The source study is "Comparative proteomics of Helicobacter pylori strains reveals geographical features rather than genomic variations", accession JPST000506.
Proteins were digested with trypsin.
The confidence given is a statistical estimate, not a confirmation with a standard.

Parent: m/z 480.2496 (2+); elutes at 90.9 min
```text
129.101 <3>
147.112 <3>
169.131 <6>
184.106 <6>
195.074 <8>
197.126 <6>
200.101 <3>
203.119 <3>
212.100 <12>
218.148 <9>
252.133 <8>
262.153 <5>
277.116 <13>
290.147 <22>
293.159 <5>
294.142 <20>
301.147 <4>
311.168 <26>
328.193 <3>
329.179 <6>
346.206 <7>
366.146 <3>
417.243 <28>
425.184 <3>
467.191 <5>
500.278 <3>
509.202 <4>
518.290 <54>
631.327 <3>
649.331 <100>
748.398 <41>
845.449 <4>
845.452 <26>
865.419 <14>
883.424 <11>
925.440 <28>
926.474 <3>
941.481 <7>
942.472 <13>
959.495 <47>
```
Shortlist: {"NPVMTAQAK": "99%"}
PTMs: none | Theoretical neutral mass: 958.4906 Da | Mass error: -6.2 ppm | Explained intensity: 75% | Backbone bonds with an ion: 8 of 8 | From protein: Cytochrome c-553 (jhp_1148, Q9ZJZ9) | Protein positions: 70-78
Annotated peaks:
y1-H2O 129.10
y1 147.11
int. PV-CO 169.13
a2 184.11
b2-NH3 195.07
int. PV 197.13
int. AQ 200.10
b2 212.10
y2 218.15
b3-H2O 293.16
b3-NH3 294.14
int. TAQ 301.15
b3 311.17
y3-NH3 329.18
y3 346.21
y4 417.24
b4-NH3 425.18
y5-H2O 500.28
y5 518.29
y6-H2O 631.33
y6 649.33
y7 748.40
y8 845.45
parent 959.50